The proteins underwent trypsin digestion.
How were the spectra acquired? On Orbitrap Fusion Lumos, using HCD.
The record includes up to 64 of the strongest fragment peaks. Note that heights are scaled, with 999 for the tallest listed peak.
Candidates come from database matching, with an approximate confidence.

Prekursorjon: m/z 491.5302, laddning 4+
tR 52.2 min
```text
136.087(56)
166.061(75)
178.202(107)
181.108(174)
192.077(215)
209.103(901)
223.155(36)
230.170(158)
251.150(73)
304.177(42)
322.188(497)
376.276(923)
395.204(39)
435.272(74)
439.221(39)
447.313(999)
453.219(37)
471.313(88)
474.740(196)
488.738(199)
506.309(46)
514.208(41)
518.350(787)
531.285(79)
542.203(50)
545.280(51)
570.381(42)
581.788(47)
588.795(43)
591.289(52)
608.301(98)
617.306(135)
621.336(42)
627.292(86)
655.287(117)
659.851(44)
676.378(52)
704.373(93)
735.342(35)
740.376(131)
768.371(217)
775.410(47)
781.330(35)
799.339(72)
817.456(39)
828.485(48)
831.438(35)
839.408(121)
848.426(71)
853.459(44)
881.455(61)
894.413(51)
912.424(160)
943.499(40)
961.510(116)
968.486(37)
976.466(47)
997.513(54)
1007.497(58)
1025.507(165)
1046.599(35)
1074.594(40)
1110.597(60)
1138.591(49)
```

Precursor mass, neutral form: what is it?
1962.092 Da, the result of (m/z minus 1.00728) times 4.

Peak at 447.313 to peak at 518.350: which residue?
Between the peaks lies a gap of 71.037, matching alanine (A), for which the residue mass is 71.037.

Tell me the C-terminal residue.
K = lysine.

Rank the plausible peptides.
AHLLADM(ox)AHISGLVAAK(tmt)
Match confidence: high
Alternatives: none

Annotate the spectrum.
447.313 (y2), 376.276 (y1), 209.103 (b2), 518.350 (y3), 322.188 (b3), 768.371 (b7), 488.738 (b9++), 181.108 (a2), 230.170 (intact tag), 617.306 (b12++), 740.376 (a7), 839.408 (b8), 608.301 (b12-H2O++), 704.373 (b7-CH4SO), 435.272 (b4), 251.150 (internal-HL), 545.280 (b10++), 775.410 (b8-CH4SO), 976.466 (b9), 506.309 (b5), 588.795 (b11++), 304.177 (b3-H2O), 621.336 (b6), 395.204 (internal-HISG), 223.155 (internal-HL-CO)

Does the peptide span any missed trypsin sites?
Zero missed sites.

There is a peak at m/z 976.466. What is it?
The signal at m/z 976.466 is annotated b9: the first 9 residues (AHLLADMAH), charge 1+.